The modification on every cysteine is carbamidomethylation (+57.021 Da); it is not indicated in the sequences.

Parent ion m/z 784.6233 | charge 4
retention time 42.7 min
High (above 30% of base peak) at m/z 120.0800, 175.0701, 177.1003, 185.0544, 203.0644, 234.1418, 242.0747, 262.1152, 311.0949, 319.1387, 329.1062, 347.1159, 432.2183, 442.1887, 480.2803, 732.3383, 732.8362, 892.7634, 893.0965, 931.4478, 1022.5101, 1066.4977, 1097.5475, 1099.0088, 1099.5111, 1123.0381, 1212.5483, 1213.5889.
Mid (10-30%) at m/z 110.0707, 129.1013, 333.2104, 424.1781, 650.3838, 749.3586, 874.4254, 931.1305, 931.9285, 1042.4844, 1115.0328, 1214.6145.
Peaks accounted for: 234.1418 y2, 333.2104 y3, 480.2803 y4, 650.3838 y6, 1097.5475 y11, 1212.5483 y12, 732.3383 y14^2, 1066.4977 y21^2, 1123.0381 y22^2, 892.7634 y26^3, 203.0644 b2, 347.1159 b4, 129.1013 y1-18, 1022.5101 y10-18, 185.0544 b2-18, 242.0747 b3-18, 329.1062 b4-18, 442.1887 b5-18, 175.0701 a2, 262.1152 internal FN, 319.1387 internal GFN, 432.2183 internal LGFN, 110.0707 H immonium, 120.0800 F immonium, 732.8362 y14^2 13C, 893.0965 y26^3 13C
Peptide matches: {"DSGSLGFNIIGGRPSVDNHDGSSSEGIFVSK": "highly likely"}
Mods: none
Cleavages seen: 12 of 30
Organism: Homo sapiens
Neutral mass: 3134.464 Da
Residues the ladder does not order: D1-S2, G3-S4, G6-I9, G11-D17, N18-H19, G21-E25, G26-I27, S30-K31

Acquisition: The biological source of the sample is Homo sapiens. The enzyme used for digestion was trypsin. Ion dissociation was performed by HCD.